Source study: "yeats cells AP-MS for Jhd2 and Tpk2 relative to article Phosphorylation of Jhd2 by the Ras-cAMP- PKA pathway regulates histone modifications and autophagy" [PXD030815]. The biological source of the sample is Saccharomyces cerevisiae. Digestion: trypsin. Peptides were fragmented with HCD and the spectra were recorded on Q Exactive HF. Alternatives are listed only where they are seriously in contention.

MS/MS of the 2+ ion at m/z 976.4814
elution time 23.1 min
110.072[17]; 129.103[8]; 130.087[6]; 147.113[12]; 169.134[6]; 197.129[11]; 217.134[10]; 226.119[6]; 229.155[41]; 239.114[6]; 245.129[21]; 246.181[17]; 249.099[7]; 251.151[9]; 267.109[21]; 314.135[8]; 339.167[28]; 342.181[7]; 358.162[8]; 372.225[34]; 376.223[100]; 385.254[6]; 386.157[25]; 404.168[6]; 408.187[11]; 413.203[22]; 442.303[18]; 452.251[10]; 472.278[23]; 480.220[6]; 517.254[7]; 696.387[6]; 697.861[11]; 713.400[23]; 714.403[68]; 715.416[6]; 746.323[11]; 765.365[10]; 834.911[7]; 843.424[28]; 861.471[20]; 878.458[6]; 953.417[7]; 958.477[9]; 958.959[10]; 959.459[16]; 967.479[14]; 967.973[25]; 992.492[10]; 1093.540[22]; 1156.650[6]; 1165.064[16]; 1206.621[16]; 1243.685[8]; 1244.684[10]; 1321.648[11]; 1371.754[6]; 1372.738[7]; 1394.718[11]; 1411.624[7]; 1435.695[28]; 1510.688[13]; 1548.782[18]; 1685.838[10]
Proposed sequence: HEHLNDITNLTNNFGGR
Confidence: probable
Explained intensity: 27%
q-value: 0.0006
From protein: Acetolactate synthase small subunit, mitochondrial (ILV6, P25605)
Position in protein: 219-235
Taxon: Saccharomyces cerevisiae
Fragment assignments: 110.072: immonium H, 239.114: a2, 249.099: b2-H2O, 267.109: b2, 386.157: b3-H2O, 404.168: b3, 480.220: int. HLND, 517.254: b4, 746.323: b6, 765.365: y7, 834.911: y15-NH3^2+, 843.424: y15^2+, 878.458: y8, 992.492: y9, 1093.540: y10, 1206.621: y11, 1321.648: y12, 1435.695: y13, 1548.782: y14, 1685.838: y15